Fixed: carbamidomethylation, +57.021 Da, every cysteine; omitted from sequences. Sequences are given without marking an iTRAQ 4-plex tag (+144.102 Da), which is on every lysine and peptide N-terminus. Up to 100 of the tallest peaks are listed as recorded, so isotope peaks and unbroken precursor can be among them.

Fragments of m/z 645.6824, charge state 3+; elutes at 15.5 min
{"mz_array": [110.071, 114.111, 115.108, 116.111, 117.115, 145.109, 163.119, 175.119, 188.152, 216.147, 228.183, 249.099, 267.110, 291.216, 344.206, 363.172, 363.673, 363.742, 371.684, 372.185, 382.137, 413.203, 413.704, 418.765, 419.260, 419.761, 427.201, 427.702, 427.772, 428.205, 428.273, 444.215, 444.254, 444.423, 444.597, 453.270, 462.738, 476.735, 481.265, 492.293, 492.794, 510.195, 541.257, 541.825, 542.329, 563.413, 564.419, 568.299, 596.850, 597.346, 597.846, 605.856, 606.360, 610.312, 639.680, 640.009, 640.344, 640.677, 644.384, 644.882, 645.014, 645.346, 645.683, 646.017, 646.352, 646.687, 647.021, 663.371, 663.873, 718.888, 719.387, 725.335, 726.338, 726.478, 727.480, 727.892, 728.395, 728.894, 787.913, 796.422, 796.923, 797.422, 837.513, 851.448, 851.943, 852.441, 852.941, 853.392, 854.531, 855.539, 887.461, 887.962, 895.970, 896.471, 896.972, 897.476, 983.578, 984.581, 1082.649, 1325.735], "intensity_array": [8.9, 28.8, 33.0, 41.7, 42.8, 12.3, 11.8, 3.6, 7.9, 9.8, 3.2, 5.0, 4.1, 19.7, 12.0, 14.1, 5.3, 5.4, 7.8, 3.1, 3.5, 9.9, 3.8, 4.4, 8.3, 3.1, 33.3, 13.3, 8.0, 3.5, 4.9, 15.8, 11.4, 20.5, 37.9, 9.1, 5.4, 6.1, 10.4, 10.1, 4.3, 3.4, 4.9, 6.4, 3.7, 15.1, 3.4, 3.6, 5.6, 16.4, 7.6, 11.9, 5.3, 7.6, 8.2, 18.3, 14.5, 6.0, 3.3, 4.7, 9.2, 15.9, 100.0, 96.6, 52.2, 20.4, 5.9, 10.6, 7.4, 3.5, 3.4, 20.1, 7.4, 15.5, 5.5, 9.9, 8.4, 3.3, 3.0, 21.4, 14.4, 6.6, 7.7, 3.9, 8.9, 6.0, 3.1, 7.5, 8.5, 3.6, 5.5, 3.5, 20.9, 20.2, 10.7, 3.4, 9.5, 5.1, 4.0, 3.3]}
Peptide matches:
  AQHEDQVEQYKK | 99%
Mods: only the fixed ones
Formula: C76[13C]9H135N22[15N]3O26
Monoisotopic mass: 1934.0223 Da
Share of listed intensity explained: 80%
Cleavages seen: 11 of 11
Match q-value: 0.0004
Measured neutral mass: 1934.025 Da
Order not fixed by the main ion series: none
Annotated peaks:
- 110.071: Imm-H
- 114.111: reporter ion
- 115.108: reporter ion
- 116.111: reporter ion
- 117.115: reporter ion
- 145.109: tag ion
- 188.152: a1
- 216.147: b1
- 249.099: internal HE-H2O
- 267.110: internal HE
- 291.216: y1
- 344.206: b2
- 363.172: b5 2+
- 363.673: b5 2+ 13C
- 363.742: y3 2+
- 382.137: internal HED
- 419.260: y4-NH3 2+
- 419.761: y4-NH3 2+ 13C
- 427.201: b6 2+
- 427.702: b6 2+ 13C
- 427.772: y4 2+
- 428.205: b6 2+ 13C2
- 428.273: y4 2+ 13C
- 453.270: a3
- 476.735: b7 2+
- 481.265: b3
- 492.293: y5 2+
- 492.794: y5 2+ 13C
- 510.195: internal QHED
- 541.257: b8 2+
- 541.825: y6 2+
- 542.329: y6 2+ 13C
- 563.413: y2
- 564.419: y2 13C
- 596.850: y7-H2O 2+
- 597.346: y7-NH3 2+
- 597.846: y7-NH3 2+ 13C
- 605.856: y7 2+
- 606.360: y7 2+ 13C
- 610.312: b4
- 639.680: precursor-H2O 3+
- 640.009: precursor-NH3 3+
- 640.344: precursor-NH3 3+ 13C
- 640.677: precursor-NH3 3+ 13C2
- 645.683: precursor 3+
- 646.017: precursor 3+ 13C
- 646.352: precursor 3+ 13C2
- 646.687: precursor 3+ 13C3
- 663.371: y8 2+
- 663.873: y8 2+ 13C
- 718.888: y9-H2O 2+
- 719.387: y9-H2O 2+ 13C
- 725.335: b5
- 726.338: b5 13C
- 726.478: y3
- 727.480: y3 13C
- 727.892: y9 2+
- 728.395: y9 2+ 13C
- 728.894: y9 2+ 13C2
- 787.913: y10-NH3 2+
- 796.422: y10 2+
- 796.923: y10 2+ 13C
- 797.422: y10 2+ 13C2
- 837.513: y4-NH3
- 851.448: y11-H2O 2+
- 851.943: y11-NH3 2+
- 852.441: y11-NH3 2+ 13C
- 852.941: y11-NH3 2+ 13C2
- 853.392: b6
- 854.531: y4
- 855.539: y4 13C
- 983.578: y5
- 984.581: y5 13C
- 1082.649: y6
- 1325.735: y8

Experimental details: The biological source of the sample is Homo sapiens. The protease used was trypsin. Acquisition was done on LTQ Orbitrap Velos.